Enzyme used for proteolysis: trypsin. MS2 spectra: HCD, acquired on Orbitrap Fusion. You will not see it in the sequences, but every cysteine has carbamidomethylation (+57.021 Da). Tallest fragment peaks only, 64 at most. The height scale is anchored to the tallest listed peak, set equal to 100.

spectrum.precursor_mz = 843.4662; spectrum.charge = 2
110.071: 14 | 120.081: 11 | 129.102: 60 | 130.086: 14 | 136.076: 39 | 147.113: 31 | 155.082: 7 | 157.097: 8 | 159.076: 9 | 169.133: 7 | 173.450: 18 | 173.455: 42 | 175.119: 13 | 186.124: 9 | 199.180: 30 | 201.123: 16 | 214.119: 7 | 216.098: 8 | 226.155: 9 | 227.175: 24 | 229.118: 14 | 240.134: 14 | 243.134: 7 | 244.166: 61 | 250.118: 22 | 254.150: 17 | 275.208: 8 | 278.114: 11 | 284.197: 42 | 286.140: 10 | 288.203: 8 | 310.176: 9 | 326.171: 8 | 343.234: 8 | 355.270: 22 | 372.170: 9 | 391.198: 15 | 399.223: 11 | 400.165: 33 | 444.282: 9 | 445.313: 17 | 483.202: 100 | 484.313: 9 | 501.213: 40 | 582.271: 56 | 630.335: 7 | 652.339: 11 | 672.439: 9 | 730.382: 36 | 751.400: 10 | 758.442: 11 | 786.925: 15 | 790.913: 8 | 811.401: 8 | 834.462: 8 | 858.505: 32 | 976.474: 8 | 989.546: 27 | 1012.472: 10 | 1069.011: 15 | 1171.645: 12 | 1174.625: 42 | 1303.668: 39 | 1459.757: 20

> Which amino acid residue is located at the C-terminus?
Lysine, written K.

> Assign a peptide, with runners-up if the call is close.
LLGVEGQMGENLGLKK (very high)

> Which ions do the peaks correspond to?
* 129.102 = y1-H2O
* 130.086 = y1-NH3
* 147.113 = y1
* 199.180 = a2
* 227.175 = b2
* 275.208 = y2
* 284.197 = b3
* 286.140 = internal GVE
* 399.223 = internal LGVE
* 445.313 = y4
* 652.339 = y12++
* 672.439 = y6
* 730.382 = y14++
* 786.925 = y15++
* 811.401 = b8-NH3
* 834.462 = p-H2O++
* 858.505 = y8
* 989.546 = y9
* 1174.625 = y11
* 1303.668 = y12
* 1459.757 = y14

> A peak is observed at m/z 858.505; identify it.
What appears at m/z 858.505 is y8, namely the last 8 residues (GENLGLKK), charge 1+.